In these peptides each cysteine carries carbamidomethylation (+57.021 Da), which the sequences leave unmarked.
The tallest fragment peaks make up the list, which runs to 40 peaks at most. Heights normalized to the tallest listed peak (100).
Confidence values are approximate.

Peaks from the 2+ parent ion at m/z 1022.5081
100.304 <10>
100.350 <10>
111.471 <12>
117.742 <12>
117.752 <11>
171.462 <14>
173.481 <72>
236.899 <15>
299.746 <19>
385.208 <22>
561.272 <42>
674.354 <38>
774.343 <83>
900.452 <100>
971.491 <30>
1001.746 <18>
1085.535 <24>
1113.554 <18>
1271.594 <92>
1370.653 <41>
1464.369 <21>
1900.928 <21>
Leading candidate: VFEGQIVGENAPEISQGNR, highly likely
PTMs: none
Chemical formula: C87H138N26O31
Precursor error: -0.2 ppm
Matched intensity: 51%
Cleavages seen: 7 of 18
Protein's organism: Schizosaccharomyces japonicus
Stretches of unproven order: V1-Q5, G8-E9, P12-E13, I14-R19
Peak annotations:
mz,ion
561.272,b5+
674.354,b6+
900.452,y8+
971.491,y9+
1085.535,y10+
1271.594,y12+
1370.653,b13+

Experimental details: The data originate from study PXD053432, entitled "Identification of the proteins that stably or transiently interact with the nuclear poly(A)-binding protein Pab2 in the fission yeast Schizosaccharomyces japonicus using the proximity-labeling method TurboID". Sampled organism(s): Schizosaccharomyces japonicus. Experimental condition: material: vegetative cells; genotype: Pab2-TurboID fusion; treatment: bait: Pab2-TurboID proximity labeling; extract: streptavidin enrichment of biotinylated proteins. Peptides were produced with trypsin as the protease. Acquisition: HCD on Orbitrap Fusion.